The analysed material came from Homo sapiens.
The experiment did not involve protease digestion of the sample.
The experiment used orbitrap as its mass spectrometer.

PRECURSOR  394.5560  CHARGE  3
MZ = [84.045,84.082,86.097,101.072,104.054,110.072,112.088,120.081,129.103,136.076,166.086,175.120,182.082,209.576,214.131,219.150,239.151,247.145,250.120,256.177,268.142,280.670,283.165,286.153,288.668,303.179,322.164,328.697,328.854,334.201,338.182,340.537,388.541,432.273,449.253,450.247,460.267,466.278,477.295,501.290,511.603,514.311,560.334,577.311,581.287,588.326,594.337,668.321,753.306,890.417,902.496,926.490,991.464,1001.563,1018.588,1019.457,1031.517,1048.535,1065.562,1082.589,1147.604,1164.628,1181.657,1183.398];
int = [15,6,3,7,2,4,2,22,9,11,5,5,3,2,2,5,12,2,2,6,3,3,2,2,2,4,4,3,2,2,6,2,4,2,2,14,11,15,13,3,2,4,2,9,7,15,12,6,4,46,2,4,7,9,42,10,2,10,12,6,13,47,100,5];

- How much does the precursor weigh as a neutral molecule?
  1180.646 Da, which is the difference m/z − 1.00728 multiplied by 3.

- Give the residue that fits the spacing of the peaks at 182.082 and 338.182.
  The gap amounts to 156.100; the matching residue is arginine (R) at residue mass 156.101.

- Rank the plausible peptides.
  - VRFGQQKRY, 0.99

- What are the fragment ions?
  1181.657 [p], 120.081 [imm(F)], 466.278 [y3], 588.326 [b5], 84.045 [imm(Q-NH3)], 1065.562 [y8-NH3], 594.337 [y4], 239.151 [b2-NH3], 460.267 [b4], 136.076 [imm(Y)], 577.311 [y4-NH3], 101.072 [imm(Q)], 1082.589 [y8], 84.082 [imm(K-NH3)], 338.182 [y2], 256.177 [b2], 926.490 [y7], 182.082 [y1], 560.334 [a5], 449.253 [y3-NH3], 112.088 [imm(R-NH3)], 432.273 [a4], 286.153 [b5-NH3^2]
Further peaks fit a co-eluting peptide: QRTKSMFQR/3 at m/z 394.54, with 175.120 [y1], 303.179 [y2], 450.247 [y3], 514.311 [b4], 581.287 [y4], 668.321 [y5]